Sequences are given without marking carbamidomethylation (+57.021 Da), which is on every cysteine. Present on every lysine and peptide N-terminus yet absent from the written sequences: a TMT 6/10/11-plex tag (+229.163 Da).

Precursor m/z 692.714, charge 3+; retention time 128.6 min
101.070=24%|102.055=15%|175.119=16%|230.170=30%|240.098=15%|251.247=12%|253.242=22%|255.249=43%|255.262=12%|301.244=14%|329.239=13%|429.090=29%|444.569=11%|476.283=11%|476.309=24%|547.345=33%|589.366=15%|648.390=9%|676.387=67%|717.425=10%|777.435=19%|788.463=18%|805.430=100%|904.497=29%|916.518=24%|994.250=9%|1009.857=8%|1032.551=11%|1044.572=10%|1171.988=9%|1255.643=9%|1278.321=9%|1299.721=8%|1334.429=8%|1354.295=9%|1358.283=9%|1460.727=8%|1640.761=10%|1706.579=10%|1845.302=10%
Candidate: VFAEEVQQQAQLSTIR
Estimated confidence: 99%
Could also be: none
Mods: only the fixed ones; Calculated mass: 2075.1214 Da; Share of listed intensity explained: 65%; Cleavages seen: 13 of 15; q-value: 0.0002; Neutral mass: 2075.120 Da; Residues the ladder does not order: S13-I15
Fragment assignments:
101.070=24% "imm. Q"|102.055=15% "imm. E"|175.119=16% "y1"|230.170=30% "tag ion"|240.098=15% "unassigned"|251.247=12% "unassigned"|253.242=22% "unassigned"|255.249=43% "unassigned"|255.262=12% "unassigned"|301.244=14% "a1"|329.239=13% "b1"|429.090=29% "unassigned"|444.569=11% "unassigned"|476.283=11% "y4"|476.309=24% "b2"|547.345=33% "b3"|589.366=15% "y5"|648.390=9% "a4"|676.387=67% "b4"|717.425=10% "y6"|777.435=19% "a5"|788.463=18% "y7"|805.430=100% "b5"|904.497=29% "b6"|916.518=24% "y8"|994.250=9% "unassigned"|1009.857=8% "unassigned"|1032.551=11% "b7"|1044.572=10% "y9"|1171.988=9% "unassigned"|1255.643=9% "unassigned"|1278.321=9% "unassigned"|1299.721=8% "unassigned"|1334.429=8% "unassigned"|1354.295=9% "unassigned"|1358.283=9% "unassigned"|1460.727=8% "unassigned"|1640.761=10% "unassigned"|1706.579=10% "unassigned"|1845.302=10% "unassigned"

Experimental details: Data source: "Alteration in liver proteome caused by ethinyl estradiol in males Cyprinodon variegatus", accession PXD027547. Species: Cyprinodon variegatus. Liver proteins extracted in urea/thiourea/CHAPS by sonication, acetone precipitated, trypsin digested, TMT10-plex labelled, pooled, high-pH reversed-phase fractionated into 8 fractions; nanoLC (EASY-nLC) ESI-MS/MS on LTQ Orbitrap Elite. Conditions of this sample: run type: fraction series; material: liver; sex: male; TMT mix: 5 ethinyl estradiol 100 ng/L pools and 5 solvent control (DMSO) pools; time: 7 days exposure. Enzyme used for proteolysis: trypsin. The experiment used LTQ Orbitrap Elite as its mass spectrometer.